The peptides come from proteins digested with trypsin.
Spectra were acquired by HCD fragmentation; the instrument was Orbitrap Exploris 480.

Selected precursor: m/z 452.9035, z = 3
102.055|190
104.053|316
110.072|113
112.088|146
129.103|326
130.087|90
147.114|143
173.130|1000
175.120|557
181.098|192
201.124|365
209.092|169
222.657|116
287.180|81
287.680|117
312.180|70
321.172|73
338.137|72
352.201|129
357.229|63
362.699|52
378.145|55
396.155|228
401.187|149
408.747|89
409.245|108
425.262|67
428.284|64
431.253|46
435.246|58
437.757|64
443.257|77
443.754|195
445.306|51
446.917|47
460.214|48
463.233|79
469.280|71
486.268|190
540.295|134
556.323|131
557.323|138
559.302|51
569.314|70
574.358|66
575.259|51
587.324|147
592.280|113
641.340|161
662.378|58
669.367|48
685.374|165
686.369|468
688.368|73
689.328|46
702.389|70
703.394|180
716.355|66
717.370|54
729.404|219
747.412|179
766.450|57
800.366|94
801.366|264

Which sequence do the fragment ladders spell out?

With m/z 452.9035 and charge 3+, the precursor has a neutral mass of 1355.689 Da.

y series, reading in from the C-terminus, initial value water plus a proton (19.018):
y1 175.120: +156.102 = R
y2 312.180: +137.060 = H
y3 425.262: +113.082 = L/I
y4 540.295: +115.033 = D
y5 641.340: +101.045 = T
Spacing between the final y ion and MH+: 715.36 = a gap that this step does not resolve

b series from the N-terminal end, starting value H+ (1.007):
b? 357.229: +356.222 = a gap that this step does not resolve
b? 486.268: +129.039 = E
b? 587.324: +101.056 = T
b? 716.355: +129.031 = E

From these steps alone: {356.222}ETETDLHR. L is written for L/I.

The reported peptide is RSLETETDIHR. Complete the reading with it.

The gap of 356.222 is RSL, calculated 356.217.
Calculated mass 1355.679 Da; observed 1355.689 Da.

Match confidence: 0.99
Fragment annotation: imm(E) 102.055, imm(H) 110.072, imm(R-NH3) 112.088, y1+ 175.120, y2+ 312.180, y5++ 321.172, b3+ 357.229, y3+ 425.262, b4+ 486.268, y4+ 540.295, b5-H2O+ 569.314, b5+ 587.324, y10-NH3++ 592.280, y5+ 641.340, a6+ 688.368, b6+ 716.355, b7-NH3+ 800.366